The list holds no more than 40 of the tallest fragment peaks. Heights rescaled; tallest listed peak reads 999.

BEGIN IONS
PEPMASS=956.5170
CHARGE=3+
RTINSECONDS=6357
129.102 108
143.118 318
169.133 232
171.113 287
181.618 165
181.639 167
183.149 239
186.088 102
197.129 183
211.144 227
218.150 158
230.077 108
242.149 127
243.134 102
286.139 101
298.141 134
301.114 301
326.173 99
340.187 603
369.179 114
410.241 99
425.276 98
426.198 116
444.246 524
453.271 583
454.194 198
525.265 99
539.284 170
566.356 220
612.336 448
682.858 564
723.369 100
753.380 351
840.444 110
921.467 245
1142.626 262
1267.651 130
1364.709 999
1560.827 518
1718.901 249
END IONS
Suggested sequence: GLANDLPLELIGTPVPPSKDVEPAPEAK
Confidence: 0.90
Modified residues: none | Formula: C129H211N31O42 | Theoretical neutral mass: 2866.5328 Da | Explained intensity: 86% | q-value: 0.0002 | Measured neutral mass: 2866.529 Da
Ions assigned:
- 218.150: y2
- 444.246: y4
- 612.336: y6
- 840.444: y8
- 1267.651: y12
- 1364.709: y13
- 682.858: y13^2
- 1560.827: y15
- 1718.901: y17
- 1142.626: y22^2
- 171.113: b2
- 242.149: b3
- 129.102: y1-H2O
- 723.369: y7-H2O
- 454.194: b5-NH3
- 143.118: a2
- 169.133: int. PV-CO
- 183.149: int. LP-CO
- 186.088: int. AN
- 197.129: int. PV
- 211.144: int. LP
- 230.077: int. ND
- 243.134: int. LE
- 298.141: int. EPA
- 301.114: int. AND
- 326.173: int. DLP
- 340.187: int. PLE
- 369.179: int. APEA
- 410.241: int. PPSK
- 453.271: int. LPLE
- 525.265: int. PPSKD
- 566.356: int. PLELI

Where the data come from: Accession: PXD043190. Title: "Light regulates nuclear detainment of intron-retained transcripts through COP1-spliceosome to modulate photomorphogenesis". The sample was sourced from Arabidopsis thaliana. Sample details: genotype: DCS3 overexpression (HA tag); treatment: immunoprecipitation bait DCS3 (HA tag). The proteins underwent trypsin digestion. Acquisition: HCD on Orbitrap Fusion.